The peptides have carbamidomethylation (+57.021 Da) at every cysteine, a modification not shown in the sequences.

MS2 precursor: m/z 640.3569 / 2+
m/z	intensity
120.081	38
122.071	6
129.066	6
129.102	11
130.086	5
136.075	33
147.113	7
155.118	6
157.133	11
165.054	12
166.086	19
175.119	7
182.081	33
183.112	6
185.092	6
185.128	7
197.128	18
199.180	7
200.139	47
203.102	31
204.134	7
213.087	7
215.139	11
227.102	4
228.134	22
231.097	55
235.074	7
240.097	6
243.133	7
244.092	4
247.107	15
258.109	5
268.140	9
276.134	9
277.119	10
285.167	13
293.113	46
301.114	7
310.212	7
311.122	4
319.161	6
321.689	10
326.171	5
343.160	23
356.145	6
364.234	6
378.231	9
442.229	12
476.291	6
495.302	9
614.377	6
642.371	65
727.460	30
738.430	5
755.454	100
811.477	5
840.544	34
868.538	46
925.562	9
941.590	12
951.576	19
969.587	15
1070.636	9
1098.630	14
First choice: QRPIFIITEY (prob. 99%)
Modifications: none | Matched intensity: 67% | Protein: Tyrosine-protein kinase BTK (BTK, Q06187) | Position in protein: 467-476 | Organism: Homo sapiens | Peptide ends: one end was not made by the enzyme | Stretches of unproven order: Q1-R2, P3-I4
Fragment annotation:
120.081	38	imm(F)
122.071	6	?
129.066	6	?
129.102	11	?
130.086	5	?
136.075	33	imm(Y)
147.113	7	?
155.118	6	?
157.133	11	?
165.054	12	?
166.086	19	?
175.119	7	?
182.081	33	y1
183.112	6	?
185.092	6	?
185.128	7	?
197.128	18	IT-H2O internal
199.180	7	?
200.139	47	?
203.102	31	TE-CO internal
204.134	7	?
213.087	7	TE-H2O internal
215.139	11	IT internal
227.102	4	?
228.134	22	?
231.097	55	TE internal
235.074	7	?
240.097	6	?
243.133	7	?
244.092	4	?
247.107	15	?
258.109	5	?
268.140	9	b2-NH3
276.134	9	?
277.119	10	?
285.167	13	b2
293.113	46	y2-H2O
301.114	7	?
310.212	7	?
311.122	4	y2
319.161	6	?
321.689	10	b5²⁺
326.171	5	?
343.160	23	?
356.145	6	?
364.234	6	?
378.231	9	b6²⁺
442.229	12	?
476.291	6	b8-H2O²⁺
495.302	9	b4
614.377	6	a5
642.371	65	b5
727.460	30	a6
738.430	5	b6-NH3
755.454	100	b6
811.477	5	?
840.544	34	a7
868.538	46	b7
925.562	9	?
941.590	12	a8
951.576	19	b8-H2O
969.587	15	b8
1070.636	9	a9
1098.630	14	b9

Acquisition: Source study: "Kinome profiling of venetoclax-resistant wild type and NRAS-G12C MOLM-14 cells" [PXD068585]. Organism of origin: Homo sapiens. Experimental condition: strain: MOLM-14; material: cells; genotype: NRAS G12C; extract: multiplexed kinase inhibitor bead enrichment. Digestion was done with trypsin. Fragmentation by HCD; spectra measured on Q Exactive HF.